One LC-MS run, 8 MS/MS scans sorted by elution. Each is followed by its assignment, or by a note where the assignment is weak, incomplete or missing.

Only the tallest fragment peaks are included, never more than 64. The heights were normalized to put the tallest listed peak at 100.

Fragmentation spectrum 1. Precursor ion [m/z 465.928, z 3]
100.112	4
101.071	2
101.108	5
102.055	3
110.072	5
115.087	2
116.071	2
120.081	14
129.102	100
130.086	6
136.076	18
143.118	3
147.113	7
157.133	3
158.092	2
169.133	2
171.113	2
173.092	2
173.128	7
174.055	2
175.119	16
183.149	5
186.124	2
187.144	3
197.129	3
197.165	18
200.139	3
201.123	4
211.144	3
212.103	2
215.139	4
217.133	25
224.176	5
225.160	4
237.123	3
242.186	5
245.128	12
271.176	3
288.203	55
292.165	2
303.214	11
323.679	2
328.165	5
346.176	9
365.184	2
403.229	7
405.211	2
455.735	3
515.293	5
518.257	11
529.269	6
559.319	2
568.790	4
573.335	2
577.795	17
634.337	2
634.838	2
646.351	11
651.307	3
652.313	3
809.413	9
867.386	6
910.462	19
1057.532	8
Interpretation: KLPFTYKDDLR, high
Share of listed intensity explained: 56%; Protein's organism: Acetivibrio thermocellus
Explained peaks: y2 at 288.203 | int. PF-CO at 217.133 | y7 at 910.462 | immonium Y at 136.076 | y9^2 at 577.795 | y1 at 175.119 | immonium F at 120.081 | int. PF at 245.128 | y4 at 518.257 | y5 at 646.351 | int. PFT at 346.176 | y6 at 809.413 | y8 at 1057.532 | y3 at 403.229 | y8^2 at 529.269 | int. LP-CO at 183.149 | b2-H2O at 224.176 | int. PFT-H2O at 328.165 | a1 at 101.108 | b2 at 242.186 | y9-H2O^2 at 568.790 | b2-NH3 at 225.160 | int. LP at 211.144 | y7^2 at 455.735 | y2-NH3 at 271.176 | y10^2+i at 634.838 | y10^2 at 634.337 | y1-NH3 at 158.092 | y5^2 at 323.679 | y6^2 at 405.211 | int. YK at 292.165

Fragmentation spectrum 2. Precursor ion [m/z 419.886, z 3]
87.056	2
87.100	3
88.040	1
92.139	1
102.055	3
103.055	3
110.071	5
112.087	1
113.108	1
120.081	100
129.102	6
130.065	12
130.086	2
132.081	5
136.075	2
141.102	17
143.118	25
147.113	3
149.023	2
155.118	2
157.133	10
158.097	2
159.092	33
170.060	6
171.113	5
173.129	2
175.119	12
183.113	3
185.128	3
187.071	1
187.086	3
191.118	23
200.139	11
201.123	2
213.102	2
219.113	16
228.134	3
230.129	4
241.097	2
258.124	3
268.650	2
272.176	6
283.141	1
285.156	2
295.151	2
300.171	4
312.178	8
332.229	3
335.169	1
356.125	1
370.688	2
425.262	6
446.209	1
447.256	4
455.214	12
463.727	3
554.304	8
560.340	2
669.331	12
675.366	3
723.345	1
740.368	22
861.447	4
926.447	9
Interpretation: FAIWADEIHR, low; else FALWADEIHR, low
Explained peaks (best match): immonium F at 120.081 | immonium W at 159.092 | a2 at 191.118 | y6 at 740.368 | b2 at 219.113 | y1 at 175.119 | y7-NH3^2 at 455.214 | y5 at 669.331 | int. AI-CO at 157.133 | y7 at 926.447 | y2 at 312.178 | y4 at 554.304 | int. IW-CO at 272.176 | y3 at 425.262 | immonium H at 110.071 | int. WA-CO at 230.129 | int. IW at 300.171 | y7^2 at 463.727 | int. AI at 185.128 | int. WA at 258.124 | immonium E at 102.055 | y6^2 at 370.688 | y4-H2O^2 at 268.650 | y2-NH3 at 295.151 | immonium D at 88.040 | immonium R-NH3 at 112.087 | int. AD at 187.071 | y5^2 at 335.169 | y6-NH3 at 723.345

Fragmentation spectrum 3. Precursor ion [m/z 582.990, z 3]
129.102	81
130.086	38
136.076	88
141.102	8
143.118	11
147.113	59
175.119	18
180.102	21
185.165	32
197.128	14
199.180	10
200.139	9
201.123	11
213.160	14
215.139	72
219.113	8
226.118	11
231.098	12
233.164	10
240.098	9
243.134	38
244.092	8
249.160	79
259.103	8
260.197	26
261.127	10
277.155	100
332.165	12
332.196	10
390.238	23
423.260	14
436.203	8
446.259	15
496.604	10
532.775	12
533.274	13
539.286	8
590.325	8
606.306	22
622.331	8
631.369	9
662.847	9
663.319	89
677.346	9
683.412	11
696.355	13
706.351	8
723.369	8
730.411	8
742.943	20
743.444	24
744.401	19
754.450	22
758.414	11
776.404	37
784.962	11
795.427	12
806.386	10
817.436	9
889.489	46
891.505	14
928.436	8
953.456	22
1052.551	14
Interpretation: LEQDKELHAFLYLK, high
Share of listed intensity explained: 43%; Protein's organism: Coprothermobacter proteolyticus
Explained peaks: immonium Y at 136.076 | y1-H2O at 129.102 | a2 at 215.139 | y1 at 147.113 | b2 at 243.134 | y1-NH3 at 130.086 | y2 at 260.197 | int. LYL at 390.238 | y6 at 754.450 | b10^2 at 606.306 | y12-NH3^2 at 744.401 | y7^2 at 446.259 | y3 at 423.260 | y7 at 891.505 | b9^2+i at 533.274 | b9^2 at 532.775 | y5 at 683.412 | int. AFL at 332.196 | b11^2 at 662.847 | y13^2 at 817.436 | y10^2 at 631.369

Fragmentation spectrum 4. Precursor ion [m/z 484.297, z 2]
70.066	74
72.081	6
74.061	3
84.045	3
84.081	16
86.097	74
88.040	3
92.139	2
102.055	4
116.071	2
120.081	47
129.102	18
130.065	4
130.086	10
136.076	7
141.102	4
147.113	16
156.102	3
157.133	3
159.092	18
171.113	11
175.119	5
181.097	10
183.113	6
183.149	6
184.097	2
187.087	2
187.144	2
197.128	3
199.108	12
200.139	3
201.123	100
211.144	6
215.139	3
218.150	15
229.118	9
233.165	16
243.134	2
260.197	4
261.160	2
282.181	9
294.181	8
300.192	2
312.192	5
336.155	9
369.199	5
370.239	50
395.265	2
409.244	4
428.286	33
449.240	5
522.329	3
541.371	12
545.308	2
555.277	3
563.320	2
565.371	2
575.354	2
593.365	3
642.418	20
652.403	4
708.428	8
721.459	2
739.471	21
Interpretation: DLPTLPIAK, high
Share of listed intensity explained: 75%; Protein's organism: Thermoclostridium stercorarium
Explained peaks: a2 at 201.123 | immonium P at 70.066 | immonium L/I at 86.097 | y7^2 at 370.239 | y4 at 428.286 | y7 at 739.471 | y6 at 642.418 | y1-H2O at 129.102 | y1 at 147.113 | immonium K-NH3 at 84.081 | y2 at 218.150 | y5 at 541.371 | int. PT at 199.108 | int. PT-CO at 171.113 | int. PT-H2O at 181.097 | y1-NH3 at 130.086 | b2 at 229.118 | int. PIA at 282.181 | int. LPT-H2O at 294.181 | int. LP at 211.144 | int. LP-CO at 183.149 | int. LPT at 312.192 | int. PTLP at 409.244 | y2-H2O at 200.139 | immonium T at 74.061 | int. PTLPI at 522.329 | int. TL at 215.139 | int. PTLPIA at 593.365 | a1 at 88.040 | int. TL-H2O at 197.128 | int. LPIA at 395.265 | y7-H2O at 721.459 | int. TL-CO at 187.144

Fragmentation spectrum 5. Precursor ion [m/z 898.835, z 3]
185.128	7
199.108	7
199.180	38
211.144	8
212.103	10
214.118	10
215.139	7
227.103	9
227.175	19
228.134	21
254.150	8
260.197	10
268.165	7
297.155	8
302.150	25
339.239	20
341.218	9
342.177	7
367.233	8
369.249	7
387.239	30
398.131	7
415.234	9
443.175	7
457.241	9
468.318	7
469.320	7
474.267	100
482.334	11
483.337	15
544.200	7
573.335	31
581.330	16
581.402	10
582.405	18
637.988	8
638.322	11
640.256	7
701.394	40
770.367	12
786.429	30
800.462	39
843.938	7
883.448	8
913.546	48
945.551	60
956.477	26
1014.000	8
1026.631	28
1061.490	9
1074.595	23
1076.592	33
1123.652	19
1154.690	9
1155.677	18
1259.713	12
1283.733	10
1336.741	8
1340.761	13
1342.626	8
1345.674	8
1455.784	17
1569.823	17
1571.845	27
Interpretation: FGPLKPVGLVDPNTGKEPYAVVQLR, fairly high
Share of listed intensity explained: 32%; Protein's organism: Acetivibrio thermocellus
Explained peaks: y8 at 945.551 | y20^2 at 1076.592 | y14^2 at 786.429 | a4 at 387.239 | y14 at 1571.845 | b3 at 302.150 | y9 at 1074.595 | int. PLK at 339.239 | b11 at 1123.652 | int. PVGLVD at 581.330 | y11 at 1259.713 | b4 at 415.234 | int. VQL at 341.218 | int. PVGL at 367.233 | int. PVG at 254.150 | int. VGLV at 369.249 | y15^2 at 843.938 | int. GPL at 268.165

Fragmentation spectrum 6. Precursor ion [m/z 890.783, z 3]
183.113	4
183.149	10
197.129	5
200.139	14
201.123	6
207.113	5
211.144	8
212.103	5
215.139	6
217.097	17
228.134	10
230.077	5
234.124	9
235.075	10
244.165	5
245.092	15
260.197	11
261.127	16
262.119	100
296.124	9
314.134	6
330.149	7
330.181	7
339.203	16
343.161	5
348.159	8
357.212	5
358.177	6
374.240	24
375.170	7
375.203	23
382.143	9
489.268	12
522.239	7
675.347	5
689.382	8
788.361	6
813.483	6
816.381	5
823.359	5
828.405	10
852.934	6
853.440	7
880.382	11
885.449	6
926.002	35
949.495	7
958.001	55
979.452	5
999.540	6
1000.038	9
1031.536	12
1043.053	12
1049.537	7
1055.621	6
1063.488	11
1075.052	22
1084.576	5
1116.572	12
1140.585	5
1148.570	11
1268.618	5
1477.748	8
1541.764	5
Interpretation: FNIM(ox)SFPLQVNM(ox)ERIESIDNIK, high
Share of listed intensity explained: 76%; Protein's organism: Acetivibrio thermocellus
Explained peaks: b2 at 262.119 | y16^2 at 958.001 | y16-CH4SO^2 at 926.002 | y3 at 374.240 | b3 at 375.203 | y18^2 at 1075.052 | int. IM(ox) at 261.127 | int. PLQ at 339.203 | b2-NH3 at 245.092 | int. NI-CO at 200.139 | y18-CH4SO^2 at 1043.053 | y17^2 at 1031.536 | y4 at 489.268 | y19-CH4SO^2 at 1116.572 | y19^2 at 1148.570 | y2 at 260.197 | int. NI at 228.134 | int. M(ox)S at 235.075 | int. PL-CO at 183.149 | a2 at 234.124 | y17-CH4SO^2+i at 1000.038 | int. M(ox)SF at 382.143 | int. IM(ox)S at 348.159 | y6 at 689.382 | int. PL at 211.144 | int. IM(ox)S-H2O at 330.149 | b4 at 522.239 | y16-NH3^2 at 949.495 | y14^2+i at 853.440 | int. NIM(ox) at 375.170 | int. SI at 201.123 | b3-NH3 at 358.177 | y17-CH4SO^2 at 999.540 | y14^2 at 852.934 | int. DN at 230.077 | y3-NH3 at 357.212 | int. IDN at 343.161 | int. SI-H2O at 183.113

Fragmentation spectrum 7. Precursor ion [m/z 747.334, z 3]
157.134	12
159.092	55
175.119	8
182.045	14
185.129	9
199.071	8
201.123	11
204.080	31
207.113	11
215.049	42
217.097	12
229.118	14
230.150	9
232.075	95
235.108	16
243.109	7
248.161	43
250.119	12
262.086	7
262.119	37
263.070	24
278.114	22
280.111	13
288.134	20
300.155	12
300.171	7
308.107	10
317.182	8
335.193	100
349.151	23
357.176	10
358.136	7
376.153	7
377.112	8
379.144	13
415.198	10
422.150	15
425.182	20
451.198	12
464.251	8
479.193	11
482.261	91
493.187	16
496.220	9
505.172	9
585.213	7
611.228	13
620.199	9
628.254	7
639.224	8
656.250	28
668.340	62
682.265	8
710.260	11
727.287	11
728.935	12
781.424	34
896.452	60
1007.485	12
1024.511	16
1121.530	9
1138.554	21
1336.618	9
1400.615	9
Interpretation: AC(cam)FNYALDM(ox)NQDLWFSTK, high
Share of listed intensity explained: 83%; Protein's organism: Acetivibrio thermocellus
Explained peaks: y3 at 335.193 | b2 at 232.075 | y4 at 482.261 | y5 at 668.340 | y7 at 896.452 | y2 at 248.161 | int. FN at 262.119 | y6 at 781.424 | a2 at 204.080 | b5 at 656.250 | int. DM(ox) at 263.070 | int. NYA at 349.151 | int. NY at 278.114 | y9 at 1138.554 | int. FNY at 425.182 | b4 at 493.187 | y8 at 1024.511 | int. YA at 235.108 | int. C(cam)FN at 422.150 | int. LD at 229.118 | int. C(cam)F-CO at 280.111 | b3 at 379.144 | y8-NH3 at 1007.485 | int. ALD at 300.155 | int. NY-CO at 250.119 | int. AL-CO at 157.134 | b6-NH3 at 710.260 | b6 at 727.287 | int. YA-CO at 207.113 | int. LD-CO at 201.123 | int. DLW at 415.198 | int. QDL at 357.176 | int. C(cam)F at 308.107 | y2-H2O at 230.150 | int. DM(ox)NQ at 505.172 | int. AL at 185.129 | y9-NH3 at 1121.530 | int. FNYA at 496.220 | y11 at 1400.615 | y11-CH4SO at 1336.618 | b5-NH3 at 639.224 | y4-H2O at 464.251 | int. DM(ox)N at 377.112 | y3-H2O at 317.182 | int. NQD at 358.136 | int. LDM(ox) at 376.153 | int. NQ at 243.109 | int. M(ox)N at 262.086 | int. LW at 300.171 | a5 at 628.254 | int. C(cam)FNY at 585.213

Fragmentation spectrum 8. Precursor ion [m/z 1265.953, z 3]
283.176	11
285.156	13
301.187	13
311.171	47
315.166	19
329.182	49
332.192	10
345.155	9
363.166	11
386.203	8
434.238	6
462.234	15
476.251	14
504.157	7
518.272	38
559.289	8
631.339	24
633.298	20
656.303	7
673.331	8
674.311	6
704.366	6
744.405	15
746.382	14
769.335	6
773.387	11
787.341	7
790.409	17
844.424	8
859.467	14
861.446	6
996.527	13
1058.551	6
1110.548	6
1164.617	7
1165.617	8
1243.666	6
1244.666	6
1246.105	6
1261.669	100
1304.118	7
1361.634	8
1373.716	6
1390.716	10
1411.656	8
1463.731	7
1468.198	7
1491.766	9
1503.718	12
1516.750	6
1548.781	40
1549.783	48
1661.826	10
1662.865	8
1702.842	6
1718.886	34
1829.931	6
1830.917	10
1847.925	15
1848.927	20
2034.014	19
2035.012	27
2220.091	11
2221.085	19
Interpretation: NTIFTNVALTDDGDVWWEGIGTEPPAHLIDWQGK, high
Share of listed intensity explained: 87%; Protein's organism: Acetivibrio thermocellus
Explained peaks: y11 at 1261.669 | b3 at 329.182 | y14+i at 1549.783 | b3-H2O at 311.171 | y14 at 1548.781 | y4 at 518.272 | y16 at 1718.886 | y18+i at 2035.012 | y11^2 at 631.339 | y17+i at 1848.927 | y5 at 633.298 | y19+i at 2221.085 | y3-NH3 at 315.166 | y18 at 2034.014 | b7 at 790.409 | y17 at 1847.925 | int. FTNV at 462.234 | y6 at 746.382 | y7 at 859.467 | b4 at 476.251 | a3 at 301.187 | int. NVA at 285.156 | y8 at 996.527 | y27^2 at 1503.718 | int. FTN at 363.166 | b7-NH3 at 773.387 | y19 at 2220.091 | y12 at 1390.716 | y3 at 332.192 | y17-NH3 at 1830.917 | y13 at 1491.766 | int. FTN-H2O at 345.155 | y10+i at 1165.617 | b8-NH3 at 844.424 | b5-H2O at 559.289 | b6-H2O at 673.331 | y25^2 at 1411.656 | int. TNVA at 386.203 | y26^2 at 1468.198 | y10 at 1164.617 | b10-NH3 at 1058.551 | y22^2 at 1246.105 | y19^2 at 1110.548 | b6-NH3 at 674.311 | y11-H2O+i at 1244.666 | y11-H2O at 1243.666 | b8 at 861.446 | y17-H2O at 1829.931

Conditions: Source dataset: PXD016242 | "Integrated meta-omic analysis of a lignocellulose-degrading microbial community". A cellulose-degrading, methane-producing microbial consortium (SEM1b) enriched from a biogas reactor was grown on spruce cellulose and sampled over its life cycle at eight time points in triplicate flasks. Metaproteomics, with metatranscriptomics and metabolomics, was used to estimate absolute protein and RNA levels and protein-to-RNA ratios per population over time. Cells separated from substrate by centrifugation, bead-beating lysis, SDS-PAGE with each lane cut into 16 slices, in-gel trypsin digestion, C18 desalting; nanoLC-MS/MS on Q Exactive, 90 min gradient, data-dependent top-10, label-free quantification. Sample conditions: organism: SEM1b microbial consortium (Ruminiclostridium thermocellum, Coprothermobacter proteolyticus, Methanothermobacter thermautotrophicus and others); material: cells from culture; medium: spruce cellulose medium; time: 23 h. Peptides were generated by digestion with trypsin. Setup: Q Exactive, HCD.